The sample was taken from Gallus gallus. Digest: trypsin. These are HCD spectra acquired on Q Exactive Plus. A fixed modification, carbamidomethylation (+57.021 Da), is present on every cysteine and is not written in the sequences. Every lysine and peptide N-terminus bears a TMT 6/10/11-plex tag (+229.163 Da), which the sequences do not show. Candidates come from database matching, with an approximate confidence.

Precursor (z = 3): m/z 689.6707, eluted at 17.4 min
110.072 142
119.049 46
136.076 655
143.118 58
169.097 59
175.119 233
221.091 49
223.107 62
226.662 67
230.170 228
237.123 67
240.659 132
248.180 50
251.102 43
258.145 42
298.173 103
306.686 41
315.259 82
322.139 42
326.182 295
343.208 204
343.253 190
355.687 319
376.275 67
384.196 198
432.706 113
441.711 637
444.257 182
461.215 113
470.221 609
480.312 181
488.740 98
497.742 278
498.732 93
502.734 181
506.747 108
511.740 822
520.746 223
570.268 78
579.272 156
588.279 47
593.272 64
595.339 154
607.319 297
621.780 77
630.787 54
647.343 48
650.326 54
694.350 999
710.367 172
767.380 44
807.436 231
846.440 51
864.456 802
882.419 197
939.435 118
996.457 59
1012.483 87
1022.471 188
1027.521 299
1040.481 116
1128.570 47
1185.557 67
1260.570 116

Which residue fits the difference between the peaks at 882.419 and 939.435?
That is a gap of 57.016, so it matches glycine (G) (residue mass 57.021).

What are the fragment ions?
175.12 [y1 +R], 343.21 [y3 +PA], 444.26 [y4 +T], 607.32 [y5 +Y], 694.35 [y6 +S], 807.44 [y7 +I], 864.46 [y8 +G], 1027.52 [y9 +Y], 1128.57 [y10 +T], 343.25 [b1 +I], 480.31 [b2 +H], 240.66 [b2²⁺], 595.34 [b3 +D], 298.17 [b3²⁺], 710.37 [b4 +N[Deamidated]], 355.69 [b4²⁺], 384.20 [b5²⁺ +G], 882.42 [b6 +D], 441.71 [b6²⁺], 939.44 [b7 +G], 470.22 [b7²⁺], 1040.48 [b8 +T], 520.75 [b8²⁺], 1260.57 [b10 +YG], 630.79 [b10²⁺], 326.18 [y3-NH3], 846.44 [y8-H2O], 432.71 [b6-H2O²⁺], 461.22 [b7-H2O²⁺], 1022.47 [b8-H2O], 511.74 [b8-H2O²⁺], 593.27 [b9-H2O²⁺], 621.78 [b10-H2O²⁺], 315.26 [a1], 1012.48 [a8], 169.10 [PA internal], 221.09 [YG internal], 223.11 [SY-CO internal], 251.10 [SY internal], 258.15 [GIS internal], 322.14 [GTY internal], 110.07 [imm(H)], 136.08 [imm(Y)], 230.17 [whole tag]

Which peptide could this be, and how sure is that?
IHDN[Deamidated]GDGTYGISYTPAR
Estimated probability: 99%
Lower-ranked matches: -

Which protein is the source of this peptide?
CgABP260 (Q90WF0), residues 1193 to 1209.